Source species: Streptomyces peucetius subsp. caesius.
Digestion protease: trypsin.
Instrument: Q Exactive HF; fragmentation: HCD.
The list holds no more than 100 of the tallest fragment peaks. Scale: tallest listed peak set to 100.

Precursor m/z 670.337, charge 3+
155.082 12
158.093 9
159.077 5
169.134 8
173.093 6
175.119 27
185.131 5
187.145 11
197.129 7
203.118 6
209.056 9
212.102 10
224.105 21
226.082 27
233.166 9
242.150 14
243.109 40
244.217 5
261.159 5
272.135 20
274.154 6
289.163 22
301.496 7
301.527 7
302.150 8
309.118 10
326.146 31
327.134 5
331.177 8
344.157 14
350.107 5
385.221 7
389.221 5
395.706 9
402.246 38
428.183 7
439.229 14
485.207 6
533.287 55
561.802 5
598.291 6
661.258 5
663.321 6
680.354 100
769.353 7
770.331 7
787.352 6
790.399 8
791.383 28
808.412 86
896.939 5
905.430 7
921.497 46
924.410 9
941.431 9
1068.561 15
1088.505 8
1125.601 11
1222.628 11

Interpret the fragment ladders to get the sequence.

The 3+ precursor at m/z 670.337 corresponds to a neutral mass of 2007.989 Da.

Starting from water plus a proton (19.018), the y series reads from the C-terminus:
y1 175.119: +156.101 = R
y2 289.163: +114.044 = N
y3 402.246: +113.083 = L/I
y4 533.287: +131.041 = M
y5 680.354: +147.067 = F
y6 808.412: +128.058 = Q
y7 921.497: +113.085 = L/I
y8 1068.561: +147.064 = F
y9 1125.601: +57.040 = G
Spacing between the final y ion and MH+: 883.40 = a gap (residues unknown)

For the b series, read from the N-terminus and start from a proton (1.007):
b2 243.109: +242.102 = tentatively N + Q, order unknown
b3 344.157: +101.048 = T
b(n) 787.352: +443.195 = a gap (residues unknown)
b(n) 941.431: +154.079 = tentatively G + P, order unknown
b(n) 1088.505: +147.074 = F

Joining the ladders at b 787.352 and y 1125.601: 97.05 = P

So far the sequence reads [242.102]T[443.195]PGFLQFMLNR, with masses in place of the unread parts. L stands for leucine or isoleucine, which have the same mass.

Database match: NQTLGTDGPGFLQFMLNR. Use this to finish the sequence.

242.102 = NQ (calculated 242.102)
443.195 = LGTDG (calculated 443.202)
The peptide's calculated mass is 2007.984 Da.

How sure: 99%
Annotated peaks: 155.082 (int GP), 158.093 (y1-NH3), 159.077 (int GT), 175.119 (y1), 212.102 (int GPG), 226.082 (b2-NH3), 233.166 (int FL-CO), 242.150 (int LQ), 243.109 (b2), 261.159 (int FL), 272.135 (y2-NH3), 289.163 (y2), 302.150 (int PGF), 326.146 (b3-H2O), 327.134 (b3-NH3), 344.157 (b3), 385.221 (y3-NH3), 389.221 (int FLQ), 402.246 (y3), 439.229 (b4-H2O), 533.287 (y4), 598.291 (b6-NH3), 663.321 (y5-NH3), 680.354 (y5), 769.353 (b8-H2O), 770.331 (b8-NH3), 787.352 (b8), 791.383 (y6-NH3), 808.412 (y6), 921.497 (y7), 924.410 (b10-NH3), 941.431 (b10), 1068.561 (y8), 1088.505 (b11), 1125.601 (y9), 1222.628 (y10)